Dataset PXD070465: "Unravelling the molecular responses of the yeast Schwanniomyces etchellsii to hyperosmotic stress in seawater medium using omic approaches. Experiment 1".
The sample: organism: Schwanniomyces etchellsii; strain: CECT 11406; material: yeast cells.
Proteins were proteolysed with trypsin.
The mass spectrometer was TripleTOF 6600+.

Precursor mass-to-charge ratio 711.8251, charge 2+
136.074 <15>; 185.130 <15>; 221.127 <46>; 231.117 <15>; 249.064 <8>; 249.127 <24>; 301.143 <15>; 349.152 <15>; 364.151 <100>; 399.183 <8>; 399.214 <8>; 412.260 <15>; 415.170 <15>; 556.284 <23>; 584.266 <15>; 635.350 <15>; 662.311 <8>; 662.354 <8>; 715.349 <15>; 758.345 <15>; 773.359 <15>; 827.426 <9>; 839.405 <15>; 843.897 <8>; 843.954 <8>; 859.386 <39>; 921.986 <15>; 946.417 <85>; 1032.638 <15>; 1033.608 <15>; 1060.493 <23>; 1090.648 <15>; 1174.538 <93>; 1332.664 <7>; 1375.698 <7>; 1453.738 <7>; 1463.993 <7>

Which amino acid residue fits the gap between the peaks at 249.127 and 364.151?
For a gap of 115.024, the match is aspartate (D), with residue mass 115.027.

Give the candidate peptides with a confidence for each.
* TFDLSTSDDFFK 99%

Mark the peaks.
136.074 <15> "?"; 185.130 <15> "?"; 221.127 <46> "a2"; 231.117 <15> "b2-H2O"; 249.064 <8> "?"; 249.127 <24> "b2"; 301.143 <15> "?"; 349.152 <15> "?"; 364.151 <100> "b3"; 399.183 <8> "?"; 399.214 <8> "?"; 412.260 <15> "?"; 415.170 <15> "?"; 556.284 <23> "y4"; 584.266 <15> "?"; 635.350 <15> "?"; 662.311 <8> "?"; 662.354 <8> "?"; 715.349 <15> "?"; 758.345 <15> "y6"; 773.359 <15> "?"; 827.426 <9> "?"; 839.405 <15> "?"; 843.897 <8> "?"; 843.954 <8> "?"; 859.386 <39> "y7"; 921.986 <15> "?"; 946.417 <85> "y8"; 1032.638 <15> "?"; 1033.608 <15> "?"; 1060.493 <23> "?"; 1090.648 <15> "?"; 1174.538 <93> "y10"; 1332.664 <7> "?"; 1375.698 <7> "?"; 1453.738 <7> "?"; 1463.993 <7> "?"

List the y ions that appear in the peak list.
y4, y6, y7, y8 and y10.

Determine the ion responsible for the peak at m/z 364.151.
m/z 364.151 is b3: the first 3 residues (TFD), charge 1+.

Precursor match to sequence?
m/z calculated: 711.8248. Resulting error: +0.4 ppm.